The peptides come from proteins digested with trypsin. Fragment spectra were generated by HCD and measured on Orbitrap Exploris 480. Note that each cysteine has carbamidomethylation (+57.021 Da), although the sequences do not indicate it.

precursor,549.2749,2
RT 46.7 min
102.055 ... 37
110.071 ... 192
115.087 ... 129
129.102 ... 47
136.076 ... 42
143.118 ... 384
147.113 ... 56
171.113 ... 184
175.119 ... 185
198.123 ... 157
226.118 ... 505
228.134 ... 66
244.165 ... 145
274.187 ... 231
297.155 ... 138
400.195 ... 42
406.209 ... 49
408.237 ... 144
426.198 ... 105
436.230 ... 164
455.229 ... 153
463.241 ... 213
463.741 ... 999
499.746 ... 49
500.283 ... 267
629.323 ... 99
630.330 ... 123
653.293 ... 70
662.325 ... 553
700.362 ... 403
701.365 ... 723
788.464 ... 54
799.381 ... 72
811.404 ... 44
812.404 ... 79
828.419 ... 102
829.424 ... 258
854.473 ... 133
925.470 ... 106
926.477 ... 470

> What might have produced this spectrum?
VAGAHPGFADR (99%)

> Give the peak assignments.
y6+ (662.325), a2+ (143.118), Imm-H (110.071), y1+ (175.119), b2+ (171.113), b5+ (436.230), a5+ (408.237), y7+ (799.381), b3+ (228.134), y10++ (499.746), y7++ (400.195)

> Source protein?
5-oxoprolinase subunit A (pxpA, Q1MGG8, Rhizobium johnstonii), residues 59 to 69; number of other genes with the same peptide: 2.